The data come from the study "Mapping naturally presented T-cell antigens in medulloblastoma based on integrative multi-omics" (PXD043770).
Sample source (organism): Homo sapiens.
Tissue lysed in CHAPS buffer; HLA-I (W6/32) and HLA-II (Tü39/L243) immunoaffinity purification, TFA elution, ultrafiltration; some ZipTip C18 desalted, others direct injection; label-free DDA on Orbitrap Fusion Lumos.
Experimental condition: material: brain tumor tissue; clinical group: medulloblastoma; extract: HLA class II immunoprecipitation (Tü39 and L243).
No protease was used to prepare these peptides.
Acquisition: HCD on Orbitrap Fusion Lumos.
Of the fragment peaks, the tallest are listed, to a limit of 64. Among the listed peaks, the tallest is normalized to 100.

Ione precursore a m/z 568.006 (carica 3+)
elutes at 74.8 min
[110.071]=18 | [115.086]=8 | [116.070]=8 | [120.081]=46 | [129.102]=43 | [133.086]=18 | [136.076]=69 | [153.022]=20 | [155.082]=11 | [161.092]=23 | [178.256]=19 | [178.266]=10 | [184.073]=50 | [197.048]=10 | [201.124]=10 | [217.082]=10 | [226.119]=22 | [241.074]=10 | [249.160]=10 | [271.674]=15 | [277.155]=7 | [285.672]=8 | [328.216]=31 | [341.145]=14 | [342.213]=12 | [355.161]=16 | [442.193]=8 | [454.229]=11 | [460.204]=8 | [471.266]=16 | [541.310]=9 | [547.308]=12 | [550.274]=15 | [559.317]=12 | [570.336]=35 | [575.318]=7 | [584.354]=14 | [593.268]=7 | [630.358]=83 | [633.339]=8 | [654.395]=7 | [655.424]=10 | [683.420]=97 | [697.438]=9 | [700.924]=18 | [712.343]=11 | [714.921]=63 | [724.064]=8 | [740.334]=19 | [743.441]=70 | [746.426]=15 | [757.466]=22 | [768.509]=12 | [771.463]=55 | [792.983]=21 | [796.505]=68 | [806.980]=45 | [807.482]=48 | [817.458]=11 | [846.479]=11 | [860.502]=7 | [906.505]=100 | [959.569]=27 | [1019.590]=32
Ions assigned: 161.09: y2 +AA, 559.32: y5 +REL, 630.36: y6 +A, 743.44: y7 +L, 906.51: y8 +Y, 1019.59: y9 +I, 471.27: b4, 570.34: b5 +V, 285.67: b5++, 683.42: b6 +L, 342.21: b6++, 796.51: b7 +I, 959.57: b8 +Y, 714.92: b12++, 771.46: b13++ +L, 806.98: b14++ +A, 541.31: y5-H2O, 277.16: b5-NH3++, 655.42: a6, 768.51: a7, 136.08: immonium Y, 807.48: b14++ isotope
Peptide: VSRQVLIYLARELAA
Certainty: very high
Other possibilities: none
Cleavages seen: 10 of 14
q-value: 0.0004
From protein: Carboxypeptidase D (CPD, O75976)
Protein's organism: Homo sapiens
Residues the ladder does not order: V1-Q4, R11-E12